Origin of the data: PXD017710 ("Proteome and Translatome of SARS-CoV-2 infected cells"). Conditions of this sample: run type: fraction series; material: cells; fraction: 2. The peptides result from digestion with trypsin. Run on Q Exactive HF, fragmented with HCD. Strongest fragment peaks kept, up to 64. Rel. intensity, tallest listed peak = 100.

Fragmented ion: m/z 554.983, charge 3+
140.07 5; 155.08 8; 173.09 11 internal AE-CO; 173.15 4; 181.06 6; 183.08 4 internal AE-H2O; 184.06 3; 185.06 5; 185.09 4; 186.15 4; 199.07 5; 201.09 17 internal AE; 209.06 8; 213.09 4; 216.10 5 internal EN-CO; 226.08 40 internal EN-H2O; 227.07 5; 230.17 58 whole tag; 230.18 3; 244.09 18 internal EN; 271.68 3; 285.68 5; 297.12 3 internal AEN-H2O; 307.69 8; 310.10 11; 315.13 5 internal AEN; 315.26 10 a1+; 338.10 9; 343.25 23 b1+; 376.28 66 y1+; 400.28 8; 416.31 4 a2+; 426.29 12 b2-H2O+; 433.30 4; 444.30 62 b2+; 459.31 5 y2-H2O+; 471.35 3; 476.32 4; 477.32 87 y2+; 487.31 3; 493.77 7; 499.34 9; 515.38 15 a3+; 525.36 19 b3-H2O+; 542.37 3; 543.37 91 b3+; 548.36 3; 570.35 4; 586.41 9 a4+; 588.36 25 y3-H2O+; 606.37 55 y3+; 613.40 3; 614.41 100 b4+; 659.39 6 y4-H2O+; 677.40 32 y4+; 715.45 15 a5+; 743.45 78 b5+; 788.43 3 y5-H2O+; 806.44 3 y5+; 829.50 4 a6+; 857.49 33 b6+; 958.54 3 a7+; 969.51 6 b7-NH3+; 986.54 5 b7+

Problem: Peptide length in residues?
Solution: Its length is 11 residues.

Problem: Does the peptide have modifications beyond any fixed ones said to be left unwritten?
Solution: Yes, record a TMT 6/10/11-plex tag on the N-terminus and a TMT 6/10/11-plex tag on K11.

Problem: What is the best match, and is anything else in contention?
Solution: (+229.16)-LTVAENEAETK(+229.16) - confident

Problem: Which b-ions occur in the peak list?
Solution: b1, b2, b3, b4, b5, b6 and b7.

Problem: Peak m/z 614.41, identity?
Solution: You are looking at b4+ at m/z 614.41, which corresponds to the first 4 residues (LTVA), charge 1+.